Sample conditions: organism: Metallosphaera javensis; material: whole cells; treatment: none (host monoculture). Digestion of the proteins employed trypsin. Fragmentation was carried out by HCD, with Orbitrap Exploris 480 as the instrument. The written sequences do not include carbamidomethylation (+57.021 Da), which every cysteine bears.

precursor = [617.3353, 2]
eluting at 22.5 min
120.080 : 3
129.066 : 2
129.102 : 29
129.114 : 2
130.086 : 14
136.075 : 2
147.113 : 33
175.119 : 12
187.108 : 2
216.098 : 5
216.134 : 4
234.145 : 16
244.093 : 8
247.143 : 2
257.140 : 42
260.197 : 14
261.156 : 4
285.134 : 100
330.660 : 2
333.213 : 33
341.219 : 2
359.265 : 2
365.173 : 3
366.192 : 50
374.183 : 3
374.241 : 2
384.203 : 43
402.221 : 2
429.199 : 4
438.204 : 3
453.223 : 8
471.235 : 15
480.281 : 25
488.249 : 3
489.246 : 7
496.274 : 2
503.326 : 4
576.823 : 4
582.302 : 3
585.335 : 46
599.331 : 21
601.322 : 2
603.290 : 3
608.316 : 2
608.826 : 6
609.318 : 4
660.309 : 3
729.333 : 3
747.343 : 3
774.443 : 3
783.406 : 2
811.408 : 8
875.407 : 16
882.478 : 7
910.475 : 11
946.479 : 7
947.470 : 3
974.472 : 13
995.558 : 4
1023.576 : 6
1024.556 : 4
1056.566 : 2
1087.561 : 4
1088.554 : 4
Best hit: RM(ox)GEIGSQVIK
Reliability: 99%
Molecular formula: C51H92N16O17S
Intensity explained: 33%
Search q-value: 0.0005
Fragment ions:
120.080 : 3 [?]
129.066 : 2 [?]
129.102 : 29 [y1-H2O]
129.114 : 2 [a1]
130.086 : 14 [y1-NH3]
136.075 : 2 [?]
147.113 : 33 [y1]
175.119 : 12 [?]
187.108 : 2 [?]
216.098 : 5 [?]
216.134 : 4 [?]
234.145 : 16 [?]
244.093 : 8 [?]
247.143 : 2 [?]
257.140 : 42 [?]
260.197 : 14 [y2]
261.156 : 4 [?]
285.134 : 100 [?]
330.660 : 2 [b6²⁺]
333.213 : 33 [?]
341.219 : 2 [?]
359.265 : 2 [y3]
365.173 : 3 [b7-H2O²⁺]
366.192 : 50 [?]
374.183 : 3 [b7²⁺]
374.241 : 2 [?]
384.203 : 43 [?]
402.221 : 2 [?]
429.199 : 4 [b8-H2O²⁺]
438.204 : 3 [b8²⁺]
453.223 : 8 [?]
471.235 : 15 [?]
480.281 : 25 [?]
488.249 : 3 [?]
489.246 : 7 [?]
496.274 : 2 [?]
503.326 : 4 [?]
576.823 : 4 [?]
582.302 : 3 [?]
585.335 : 46 [parent-CH4SO²⁺]
599.331 : 21 [?]
601.322 : 2 [?]
603.290 : 3 [b5]
608.316 : 2 [?]
608.826 : 6 [parent-NH3²⁺]
609.318 : 4 [?]
660.309 : 3 [b6]
729.333 : 3 [b7-H2O]
747.343 : 3 [b7]
774.443 : 3 [?]
783.406 : 2 [?]
811.408 : 8 [b8-CH4SO]
875.407 : 16 [b8]
882.478 : 7 [?]
910.475 : 11 [b9-CH4SO]
946.479 : 7 [a9]
947.470 : 3 [?]
974.472 : 13 [b9]
995.558 : 4 [?]
1023.576 : 6 [?]
1024.556 : 4 [?]
1056.566 : 2 [?]
1087.561 : 4 [b10]
1088.554 : 4 [?]